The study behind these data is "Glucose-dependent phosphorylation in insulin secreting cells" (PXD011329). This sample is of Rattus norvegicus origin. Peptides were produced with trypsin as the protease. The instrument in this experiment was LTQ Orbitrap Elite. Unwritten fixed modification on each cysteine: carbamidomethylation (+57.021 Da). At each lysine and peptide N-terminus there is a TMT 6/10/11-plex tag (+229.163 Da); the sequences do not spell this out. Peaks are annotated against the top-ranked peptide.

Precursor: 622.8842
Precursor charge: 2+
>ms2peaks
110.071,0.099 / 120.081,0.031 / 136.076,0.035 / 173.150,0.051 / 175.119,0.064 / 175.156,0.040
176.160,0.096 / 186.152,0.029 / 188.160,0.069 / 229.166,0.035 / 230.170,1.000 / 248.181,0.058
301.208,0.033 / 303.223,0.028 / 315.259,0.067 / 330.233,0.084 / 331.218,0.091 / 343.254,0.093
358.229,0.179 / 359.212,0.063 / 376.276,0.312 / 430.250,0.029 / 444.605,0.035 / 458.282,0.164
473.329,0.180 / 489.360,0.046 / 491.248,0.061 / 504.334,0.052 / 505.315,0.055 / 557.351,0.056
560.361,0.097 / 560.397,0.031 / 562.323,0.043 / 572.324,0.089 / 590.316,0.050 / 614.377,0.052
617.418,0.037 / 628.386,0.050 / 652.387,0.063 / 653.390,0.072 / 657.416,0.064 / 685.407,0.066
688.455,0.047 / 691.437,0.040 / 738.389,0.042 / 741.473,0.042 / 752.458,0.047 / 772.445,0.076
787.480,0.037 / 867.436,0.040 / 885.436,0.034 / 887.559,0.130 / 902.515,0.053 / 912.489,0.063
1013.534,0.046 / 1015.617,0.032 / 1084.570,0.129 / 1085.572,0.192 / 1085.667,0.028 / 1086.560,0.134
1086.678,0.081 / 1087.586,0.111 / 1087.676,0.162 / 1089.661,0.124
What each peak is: 376.276 (y1), 473.329 (y2), 560.361 (y3), 787.480 (y5), 902.515 (y6), 343.254 (b1), 458.282 (b2), 572.324 (b3), 685.407 (b4), 772.445 (b5), 315.259 (a1), 657.416 (a4), 614.377 (precursor-17^2), 230.170 (whole tag)
Top candidate: LDNISPK
Chance of being right: 80%
Other candidates: IDNLSPK (20%)
Leucine and isoleucine cannot be told apart here.
Observed mass: 1243.754 Da